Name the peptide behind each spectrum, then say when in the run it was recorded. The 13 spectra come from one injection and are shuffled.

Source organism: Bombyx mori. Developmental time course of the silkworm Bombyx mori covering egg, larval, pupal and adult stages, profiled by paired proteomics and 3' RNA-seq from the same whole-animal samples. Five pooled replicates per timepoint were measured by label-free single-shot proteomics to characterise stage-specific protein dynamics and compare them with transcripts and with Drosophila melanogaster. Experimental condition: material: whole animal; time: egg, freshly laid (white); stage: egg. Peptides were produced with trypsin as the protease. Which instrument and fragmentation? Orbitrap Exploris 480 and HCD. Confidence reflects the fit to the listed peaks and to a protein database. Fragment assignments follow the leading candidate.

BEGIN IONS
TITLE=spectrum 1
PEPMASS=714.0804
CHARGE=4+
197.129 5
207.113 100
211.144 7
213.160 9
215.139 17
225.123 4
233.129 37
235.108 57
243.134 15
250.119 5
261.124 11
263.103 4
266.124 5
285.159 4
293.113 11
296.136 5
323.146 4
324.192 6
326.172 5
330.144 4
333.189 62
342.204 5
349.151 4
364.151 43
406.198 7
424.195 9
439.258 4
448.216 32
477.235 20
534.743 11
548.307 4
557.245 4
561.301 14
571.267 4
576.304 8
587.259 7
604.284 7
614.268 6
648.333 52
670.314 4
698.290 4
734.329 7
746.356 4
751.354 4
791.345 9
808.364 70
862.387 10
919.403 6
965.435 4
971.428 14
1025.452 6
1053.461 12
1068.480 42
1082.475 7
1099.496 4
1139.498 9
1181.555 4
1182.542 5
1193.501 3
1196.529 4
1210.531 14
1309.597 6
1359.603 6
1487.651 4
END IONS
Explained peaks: y3+ 333.189; y4+ 448.216; y5+ 561.301; y6+ 648.333; y7+ 808.364; y8+ 971.428; y9+ 1068.480; y9++ 534.743; y10+ 1196.529; y11+ 1359.603; y12+ 1487.651; y16++ 965.435; y19++ 1139.498; b2+ 235.108; b3+ 364.151; b4+ 477.235; b5+ 576.304; a2+ 207.113; a5+ 548.307; int(LV) 213.160; int(EL-CO) 215.139; int(EL-H2O) 225.123; int(PY-CO) 233.129; int(EL) 243.134; int(PY) 261.124; int(HQ) 266.124; int(YE) 293.113; int(TGH) 296.136; int(GHQ) 323.146; int(ELV-H2O) 324.192; int(ELV) 342.204; int(ANY) 349.151; int(YEL) 406.198; int(TGHQ) 424.195; int(HQYQ) 557.245
Sequences that fit:
#1 AYELVANYFTGHQYQPYC(+57.02)SIDGTR, almost certain
Eluted at 95.7 min

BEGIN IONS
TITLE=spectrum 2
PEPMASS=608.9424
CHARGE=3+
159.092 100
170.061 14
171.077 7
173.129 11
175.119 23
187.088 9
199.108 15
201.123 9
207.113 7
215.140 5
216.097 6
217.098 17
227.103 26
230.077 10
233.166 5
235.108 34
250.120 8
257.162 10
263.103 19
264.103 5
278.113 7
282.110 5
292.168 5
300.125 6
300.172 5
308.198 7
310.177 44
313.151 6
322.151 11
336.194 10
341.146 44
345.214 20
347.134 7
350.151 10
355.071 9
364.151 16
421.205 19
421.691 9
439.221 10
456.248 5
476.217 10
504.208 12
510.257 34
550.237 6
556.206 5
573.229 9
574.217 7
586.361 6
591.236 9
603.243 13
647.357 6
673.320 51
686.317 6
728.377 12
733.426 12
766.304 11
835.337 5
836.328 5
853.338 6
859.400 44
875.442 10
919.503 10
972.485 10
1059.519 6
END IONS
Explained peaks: y2+ 310.177; y3+ 439.221; y4+ 510.257; y5+ 673.320; y6+ 859.400; y7+ 972.485; y8+ 1059.519; b2+ 263.103; b5+ 603.243; b6+ 766.304; b7+ 853.338; y2-H2O+ 292.168; y3-H2O+ 421.205; y6-NH3++ 421.691; a2+ 235.108; int(SI-CO) 173.129; int(PE-CO) 199.108; int(SI) 201.123; int(PE) 227.103; int(NY-CO) 250.120; int(NY) 278.113; int(IW) 300.172; int(PEN) 341.146; int(WY) 350.151; int(YAE) 364.151; int(PENY) 504.208; W immonium 159.092
Sequences that fit:
#1 FDPENYSIWYAEYK, almost certain
Eluted at 100.3 min

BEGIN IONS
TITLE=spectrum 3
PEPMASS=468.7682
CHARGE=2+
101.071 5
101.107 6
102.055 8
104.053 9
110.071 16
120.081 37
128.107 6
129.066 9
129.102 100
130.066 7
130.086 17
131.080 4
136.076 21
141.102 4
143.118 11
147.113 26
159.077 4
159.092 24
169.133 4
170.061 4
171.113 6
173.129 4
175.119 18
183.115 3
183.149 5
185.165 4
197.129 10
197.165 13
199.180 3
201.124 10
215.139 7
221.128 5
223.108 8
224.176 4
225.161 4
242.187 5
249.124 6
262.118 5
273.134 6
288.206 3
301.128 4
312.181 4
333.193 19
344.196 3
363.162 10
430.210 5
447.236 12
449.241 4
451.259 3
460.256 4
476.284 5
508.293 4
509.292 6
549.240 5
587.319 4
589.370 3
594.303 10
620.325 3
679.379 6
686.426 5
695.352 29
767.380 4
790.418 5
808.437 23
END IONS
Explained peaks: y1+ 147.113; y2+ 333.193; y3+ 447.236; y4+ 594.303; y5+ 695.352; y6+ 808.437; b2+ 242.187; b6+ 790.418; y1-H2O+ 129.102; y1-NH3+ 130.086; y3-NH3+ 430.210; b2-H2O+ 224.176; b2-NH3+ 225.161; b5-NH3+ 587.319; a1+ 101.107; precursor-NH3++ 460.256; F immonium 120.081; W immonium 159.092
Sequences that fit:
#1 KLTFNWK, almost certain
Eluted at 63.8 min

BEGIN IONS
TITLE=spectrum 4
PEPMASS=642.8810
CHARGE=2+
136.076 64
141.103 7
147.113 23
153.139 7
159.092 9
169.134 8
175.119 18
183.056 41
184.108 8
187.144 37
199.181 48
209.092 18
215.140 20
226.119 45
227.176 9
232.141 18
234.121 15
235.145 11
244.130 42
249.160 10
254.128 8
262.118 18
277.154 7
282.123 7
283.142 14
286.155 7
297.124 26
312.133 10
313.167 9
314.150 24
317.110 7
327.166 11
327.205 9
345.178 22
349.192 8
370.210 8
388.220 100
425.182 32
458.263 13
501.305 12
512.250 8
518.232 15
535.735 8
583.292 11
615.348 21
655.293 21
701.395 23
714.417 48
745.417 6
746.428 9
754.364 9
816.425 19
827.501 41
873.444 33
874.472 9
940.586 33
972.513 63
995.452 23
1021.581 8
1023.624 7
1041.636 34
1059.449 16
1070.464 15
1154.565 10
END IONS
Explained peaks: y1+ 147.113; y4+ 388.220; y5+ 501.305; y6+ 615.348; y7+ 714.417; y8+ 827.501; y9+ 940.586; y10+ 1041.636; b2+ 244.130; b3+ 345.178; b4+ 458.263; y4-H2O+ 370.210; y10-H2O+ 1023.624; b2-H2O+ 226.119; b3-H2O+ 327.166; int(IVN) 327.205
Sequences that fit:
#1 DKTLIVNLPGSK, almost certain
Eluted at 73.5 min

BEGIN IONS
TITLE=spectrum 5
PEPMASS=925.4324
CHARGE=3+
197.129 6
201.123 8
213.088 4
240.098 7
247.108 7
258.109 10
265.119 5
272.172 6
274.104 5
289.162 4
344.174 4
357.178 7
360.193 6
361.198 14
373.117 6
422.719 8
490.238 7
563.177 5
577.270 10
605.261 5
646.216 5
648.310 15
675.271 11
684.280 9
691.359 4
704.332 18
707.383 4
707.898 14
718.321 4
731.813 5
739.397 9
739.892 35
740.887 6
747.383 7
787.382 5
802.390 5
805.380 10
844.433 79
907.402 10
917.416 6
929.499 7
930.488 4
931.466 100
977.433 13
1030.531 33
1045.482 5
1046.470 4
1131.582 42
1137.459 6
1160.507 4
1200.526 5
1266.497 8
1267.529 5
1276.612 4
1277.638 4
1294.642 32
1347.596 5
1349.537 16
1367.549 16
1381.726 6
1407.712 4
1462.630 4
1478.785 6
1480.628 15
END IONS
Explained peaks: y2+ 361.198; y4+ 577.270; y5+ 648.310; y6+ 747.383; y7+ 844.433; y7++ 422.719; y8+ 931.466; y9+ 1030.531; y10+ 1131.582; y11+ 1294.642; y12+ 1407.712; b4+ 490.238; b5+ 605.261; b6+ 704.332; b7+ 805.380; b9+ 977.433; b10+ 1137.459; b11+ 1266.497; b12+ 1367.549; b12++ 684.280; b13+ 1480.628; y2-NH3+ 344.174; y11-H2O+ 1276.612; y11-NH3+ 1277.638; b12-H2O+ 1349.537; b12-H2O++ 675.271; b13-H2O+ 1462.630; b13-H2O++ 731.813; int(PV) 197.129; int(VT) 201.123; int(YT-H2O) 247.108; int(YT) 265.119; int(TGD) 274.104
Sequences that fit:
#1 KMETDVTGDC(+57.02)ETLYTVSPVASEWR, highly likely
Eluted at 93.1 min

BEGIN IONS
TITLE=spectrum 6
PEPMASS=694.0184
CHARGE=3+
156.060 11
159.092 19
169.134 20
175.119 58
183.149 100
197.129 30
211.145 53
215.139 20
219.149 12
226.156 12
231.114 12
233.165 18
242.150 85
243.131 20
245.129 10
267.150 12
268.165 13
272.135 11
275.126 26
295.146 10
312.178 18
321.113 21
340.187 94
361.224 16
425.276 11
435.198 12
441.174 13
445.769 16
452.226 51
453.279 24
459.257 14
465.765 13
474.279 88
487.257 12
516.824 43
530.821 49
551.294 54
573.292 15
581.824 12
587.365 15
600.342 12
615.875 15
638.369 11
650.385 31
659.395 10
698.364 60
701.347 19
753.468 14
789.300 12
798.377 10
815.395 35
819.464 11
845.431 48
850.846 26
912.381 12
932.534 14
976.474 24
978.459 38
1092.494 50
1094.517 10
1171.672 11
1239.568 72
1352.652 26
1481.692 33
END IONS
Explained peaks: y1+ 175.119; y2+ 312.178; y4+ 573.292; y5+ 701.347; y6+ 815.395; y7+ 978.459; y8+ 1092.494; y9+ 1239.568; y10+ 1352.652; y11+ 1481.692; b3+ 242.150; int(PIE) 340.187; int(FPIE) 487.257; int(PIEIF) 600.342
Sequences that fit:
#1 AGLFPIEIFNYNQNFHR, almost certain
Eluted at 111.7 min

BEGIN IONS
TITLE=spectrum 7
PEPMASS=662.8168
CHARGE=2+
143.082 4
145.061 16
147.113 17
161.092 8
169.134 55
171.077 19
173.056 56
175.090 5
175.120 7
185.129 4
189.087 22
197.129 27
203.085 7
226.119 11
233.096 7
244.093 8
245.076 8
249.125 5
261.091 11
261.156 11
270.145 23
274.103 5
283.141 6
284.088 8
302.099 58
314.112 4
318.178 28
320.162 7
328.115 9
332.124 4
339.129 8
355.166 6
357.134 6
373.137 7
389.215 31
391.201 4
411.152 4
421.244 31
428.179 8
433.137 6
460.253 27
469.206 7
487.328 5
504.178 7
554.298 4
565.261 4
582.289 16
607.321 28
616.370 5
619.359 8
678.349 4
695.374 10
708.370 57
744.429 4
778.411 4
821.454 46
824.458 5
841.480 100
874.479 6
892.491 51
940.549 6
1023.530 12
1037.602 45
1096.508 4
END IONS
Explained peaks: y1+ 147.113; y2+ 261.156; y3+ 318.178; y4+ 389.215; y5+ 460.253; y6+ 607.321; y7+ 708.370; y8+ 821.454; y9+ 892.491; y10+ 1023.530; b2+ 173.056; b3+ 302.099; b4+ 433.137; b5+ 504.178; y9-H2O+ 874.479; b3-H2O+ 284.088; a2+ 145.061; a3+ 274.103; int(AA) 143.082; int(MA-CO) 175.090; int(AL) 185.129; int(MA) 203.085; int(EM-CO) 233.096; int(DE) 245.076; int(TF) 249.125; int(EM) 261.091; int(TFA) 320.162; int(TFAA) 391.201
Sequences that fit:
#1 GDEMALTFAAGNK, almost certain
Eluted at 76.6 min

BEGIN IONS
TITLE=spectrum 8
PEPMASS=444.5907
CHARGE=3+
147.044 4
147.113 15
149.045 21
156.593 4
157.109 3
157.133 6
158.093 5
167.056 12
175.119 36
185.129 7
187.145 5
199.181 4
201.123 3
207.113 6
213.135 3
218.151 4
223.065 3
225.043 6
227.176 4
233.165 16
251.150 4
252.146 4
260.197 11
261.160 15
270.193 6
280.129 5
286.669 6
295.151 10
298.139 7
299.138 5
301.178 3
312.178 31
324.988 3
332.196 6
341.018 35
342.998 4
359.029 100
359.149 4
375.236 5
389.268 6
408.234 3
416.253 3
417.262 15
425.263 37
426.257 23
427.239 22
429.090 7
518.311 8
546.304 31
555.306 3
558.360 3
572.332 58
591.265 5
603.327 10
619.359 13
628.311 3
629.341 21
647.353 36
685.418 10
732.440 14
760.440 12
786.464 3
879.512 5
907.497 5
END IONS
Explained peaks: y1+ 175.119; y2+ 312.178; y2++ 156.593; y3+ 425.263; y3++ 213.135; y4+ 572.332; y4++ 286.669; y5+ 685.418; y6+ 786.464; b2+ 270.193; b3+ 417.262; b4+ 546.304; b5+ 647.353; b6+ 760.440; b7+ 907.497; y1-H2O+ 157.109; y1-NH3+ 158.093; y2-NH3+ 295.151; y3-NH3+ 408.234; y4-NH3+ 555.306; b5-H2O+ 629.341; a3+ 389.268; a4+ 518.311; a5+ 619.359; a6+ 732.440; a7+ 879.512; int(LF-CO) 233.165; int(IH) 251.150; int(LF) 261.160
Sequences that fit:
#1 RLFETLFIHR, almost certain
Eluted at 81.4 min

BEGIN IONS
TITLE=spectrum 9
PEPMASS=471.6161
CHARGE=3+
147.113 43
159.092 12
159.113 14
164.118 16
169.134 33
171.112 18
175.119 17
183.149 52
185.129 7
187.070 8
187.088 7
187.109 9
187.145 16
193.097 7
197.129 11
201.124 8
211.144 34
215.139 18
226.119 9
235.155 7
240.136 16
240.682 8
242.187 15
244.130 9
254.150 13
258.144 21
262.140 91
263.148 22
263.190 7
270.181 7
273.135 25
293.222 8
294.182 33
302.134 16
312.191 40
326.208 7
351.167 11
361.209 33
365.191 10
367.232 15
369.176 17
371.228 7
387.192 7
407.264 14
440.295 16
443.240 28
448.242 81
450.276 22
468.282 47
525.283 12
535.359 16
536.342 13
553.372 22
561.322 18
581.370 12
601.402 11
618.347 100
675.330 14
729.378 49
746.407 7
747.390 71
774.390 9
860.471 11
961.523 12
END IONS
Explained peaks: y1+ 147.113; y2+ 262.140; y3+ 361.209; y4+ 448.242; y5+ 561.322; y6+ 618.347; y7+ 747.390; y8+ 860.471; y9+ 961.523; b2+ 242.187; b5+ 553.372; y2-H2O+ 244.130; y7-H2O+ 729.378; y7-H2O++ 365.191; b5-H2O+ 535.359; b5-NH3+ 536.342; int(SV-CO) 159.113; int(GL) 171.112; int(PL-CO) 183.149; int(EG) 187.070; int(SV) 187.109; int(LT-CO) 187.145; int(LT-H2O) 197.129; int(LS) 201.124; int(PL) 211.144; int(LT) 215.139; int(GLS-H2O) 240.136; int(GLS) 258.144; int(PLT-H2O) 294.182; int(SVD) 302.134; int(PLT) 312.191
Sequences that fit:
#1 IKPLTIEGLSVDK, almost certain
Eluted at 80.7 min

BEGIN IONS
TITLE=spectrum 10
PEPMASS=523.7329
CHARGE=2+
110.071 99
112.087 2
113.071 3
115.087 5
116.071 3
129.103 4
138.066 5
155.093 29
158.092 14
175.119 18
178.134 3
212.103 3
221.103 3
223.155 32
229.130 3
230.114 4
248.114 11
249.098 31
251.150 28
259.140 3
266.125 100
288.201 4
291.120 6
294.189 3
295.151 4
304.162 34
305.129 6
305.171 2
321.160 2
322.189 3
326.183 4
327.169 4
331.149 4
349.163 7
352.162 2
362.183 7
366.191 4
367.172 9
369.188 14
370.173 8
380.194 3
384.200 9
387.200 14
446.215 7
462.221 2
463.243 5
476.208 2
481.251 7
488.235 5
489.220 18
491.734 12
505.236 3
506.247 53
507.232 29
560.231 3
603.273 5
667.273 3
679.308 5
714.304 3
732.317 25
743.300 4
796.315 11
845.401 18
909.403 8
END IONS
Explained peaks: y1+ 175.119; y2+ 304.162; y5+ 667.273; y6+ 796.315; y7+ 909.403; b2+ 251.150; b3+ 380.194; b6+ 743.300; y1-NH3+ 158.092; y5-CH4SO+ 603.273; y6-CH4SO+ 732.317; y7-CH4SO+ 845.401; b3-H2O+ 362.183; b6-CH4SO+ 679.308; a2+ 223.155; precursor-CH4SO++ 491.734; H immonium 110.071; R-NH3 immonium 112.087
Sequences that fit:
#1 HLETM(+15.99)DER, almost certain
Eluted at 17.8 min

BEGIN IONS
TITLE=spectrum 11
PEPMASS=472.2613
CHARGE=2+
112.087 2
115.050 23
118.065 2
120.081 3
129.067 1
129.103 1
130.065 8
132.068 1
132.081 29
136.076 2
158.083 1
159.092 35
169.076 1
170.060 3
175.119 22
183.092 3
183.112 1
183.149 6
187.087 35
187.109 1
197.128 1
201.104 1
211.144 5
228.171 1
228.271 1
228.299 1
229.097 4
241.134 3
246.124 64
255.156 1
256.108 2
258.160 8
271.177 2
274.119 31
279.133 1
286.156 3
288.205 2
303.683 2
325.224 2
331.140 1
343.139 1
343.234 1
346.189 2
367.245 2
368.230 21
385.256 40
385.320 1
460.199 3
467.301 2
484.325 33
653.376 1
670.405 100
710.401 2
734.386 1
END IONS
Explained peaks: y1+ 175.119; y2+ 288.205; y3+ 385.256; y4+ 484.325; y5+ 670.405; b2+ 274.119; b3+ 460.199; y2-NH3+ 271.177; y3-H2O+ 367.245; y3-NH3+ 368.230; y4-NH3+ 467.301; y5-NH3+ 653.376; b2-H2O+ 256.108; a2+ 246.124; int(PL-CO) 183.149; int(VP) 197.128; int(PL) 211.144; int(WV-CO) 258.160; int(WV) 286.156; R-NH3 immonium 112.087; W immonium 159.092
Sequences that fit:
#1 SWWVPLR, almost certain
Eluted at 98.7 min

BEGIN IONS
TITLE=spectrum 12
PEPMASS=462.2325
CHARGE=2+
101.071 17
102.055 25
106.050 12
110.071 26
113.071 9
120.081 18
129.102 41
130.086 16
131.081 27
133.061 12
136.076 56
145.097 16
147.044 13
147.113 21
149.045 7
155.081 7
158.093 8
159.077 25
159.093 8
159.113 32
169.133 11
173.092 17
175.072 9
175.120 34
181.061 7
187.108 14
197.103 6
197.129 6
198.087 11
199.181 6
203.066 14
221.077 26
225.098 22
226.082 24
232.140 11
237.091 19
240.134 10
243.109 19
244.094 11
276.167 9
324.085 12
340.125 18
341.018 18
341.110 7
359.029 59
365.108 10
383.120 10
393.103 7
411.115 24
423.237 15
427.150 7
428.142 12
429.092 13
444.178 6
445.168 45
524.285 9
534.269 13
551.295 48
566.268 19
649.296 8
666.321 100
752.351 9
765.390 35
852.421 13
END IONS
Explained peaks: y1+ 175.120; y2+ 276.167; y3+ 423.237; y4+ 551.295; y5+ 666.321; y6+ 765.390; y7+ 852.421; b2+ 159.077; y1-NH3+ 158.093; y4-NH3+ 534.269; y5-NH3+ 649.296; b3-H2O+ 240.134; a2+ 131.081; Q immonium 101.071; F immonium 120.081
Sequences that fit:
#1 ASVDQFTR, almost certain
Eluted at 42.9 min

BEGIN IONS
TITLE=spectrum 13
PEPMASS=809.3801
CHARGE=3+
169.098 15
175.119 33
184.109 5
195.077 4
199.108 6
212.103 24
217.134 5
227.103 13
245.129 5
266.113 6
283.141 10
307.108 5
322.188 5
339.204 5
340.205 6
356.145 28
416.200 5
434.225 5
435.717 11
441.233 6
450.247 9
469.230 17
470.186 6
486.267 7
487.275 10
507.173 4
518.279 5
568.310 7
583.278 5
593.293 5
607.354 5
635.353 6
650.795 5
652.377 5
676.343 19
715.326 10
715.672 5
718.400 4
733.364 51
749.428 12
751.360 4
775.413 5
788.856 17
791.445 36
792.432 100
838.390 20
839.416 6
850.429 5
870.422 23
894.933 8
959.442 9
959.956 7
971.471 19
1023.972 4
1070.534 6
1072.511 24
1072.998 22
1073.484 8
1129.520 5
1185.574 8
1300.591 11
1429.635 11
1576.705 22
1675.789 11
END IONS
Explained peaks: y1+ 175.119; y3+ 450.247; y5+ 676.343; y6+ 733.364; y7+ 870.422; y7++ 435.717; y8+ 971.471; y9+ 1070.534; y10+ 1185.574; y10++ 593.293; y11+ 1300.591; y11++ 650.795; y12+ 1429.635; y12++ 715.326; y13+ 1576.705; y13++ 788.856; y14+ 1675.789; y14++ 838.390; y15++ 894.933; y16++ 959.442; y17++ 1023.972; y18++ 1072.511; y19++ 1129.520; b2+ 169.098; b3+ 283.141; b7+ 751.360; b8+ 850.429; b3-NH3+ 266.113; int(PN-CO) 184.109; int(PE-CO) 199.108; int(PN) 212.103; int(PE) 227.103; int(PEE) 356.145; int(PEEI) 469.230; int(NPEE) 470.186; int(FEDD) 507.173
Sequences that fit:
#1 APNPEEIVFEDDVTHGPEFQR, almost certain
Eluted at 93.8 min